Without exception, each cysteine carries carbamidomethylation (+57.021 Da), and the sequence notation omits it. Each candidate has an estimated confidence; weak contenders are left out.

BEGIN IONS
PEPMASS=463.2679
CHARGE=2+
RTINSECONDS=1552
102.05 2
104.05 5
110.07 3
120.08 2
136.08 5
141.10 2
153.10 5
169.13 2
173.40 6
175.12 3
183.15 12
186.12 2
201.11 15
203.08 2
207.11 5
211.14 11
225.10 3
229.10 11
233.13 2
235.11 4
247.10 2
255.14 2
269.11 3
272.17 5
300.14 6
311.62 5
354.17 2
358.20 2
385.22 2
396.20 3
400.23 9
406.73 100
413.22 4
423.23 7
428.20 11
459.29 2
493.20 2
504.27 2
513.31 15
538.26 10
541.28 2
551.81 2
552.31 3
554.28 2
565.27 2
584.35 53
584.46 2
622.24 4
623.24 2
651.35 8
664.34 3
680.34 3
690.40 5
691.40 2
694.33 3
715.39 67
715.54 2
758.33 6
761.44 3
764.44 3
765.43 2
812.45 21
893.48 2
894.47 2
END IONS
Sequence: LPMAIQPR - very high
Modified residues: none
Formula: C41H72N12O10S
Theoretical neutral mass: 924.5215 Da
Mass error: -0.3 ppm
Share of listed intensity explained: 70%
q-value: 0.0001
Source protein: Uncharacterized protein (FEAC_14270, A0A0D8FU33)
Species: Ferrimicrobium acidiphilum
Assignments: 104.05 (Imm-M); 175.12 (y1); 183.15 (a2); 201.11 (int. PM-CO); 203.08 (int. MA); 211.14 (b2); 229.10 (int. PM); 255.14 (y2-NH3); 272.17 (y2); 300.14 (int. PMA); 358.20 (y6++); 385.22 (a4); 400.23 (y3); 406.73 (y7++); 413.22 (b4); 513.31 (y4); 541.28 (int. PMAIQ); 584.35 (y5); 715.39 (y6); 812.45 (y7)
Probable co-eluting peptide: MHSHELLDFTR (3+, m/z 462.56): 269.11 (b2); 423.23 (y3); 493.20 (b4); 538.26 (y4); 622.24 (b5); 651.35 (y5)

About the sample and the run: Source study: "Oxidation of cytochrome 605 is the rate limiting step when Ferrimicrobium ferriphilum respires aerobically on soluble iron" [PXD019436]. The specimen is from Ferrimicrobium acidiphilum DSM 19497. Cells lysed in 1% SDS with sonication, reduced with TCEP, alkylated with iodoacetamide, chloroform-methanol precipitated, trypsin digested, SepPak cleaned, basic reverse phase fractionated into 12 fractions; nano C18 LC on Orbitrap Fusion, DDA HCD. Sample details: run type: fraction series; strain: DSM 19497; material: cells; fraction: basic reverse phase fraction 10. The sample was digested using trypsin. Note that the data were acquired on Orbitrap Fusion with HCD fragmentation.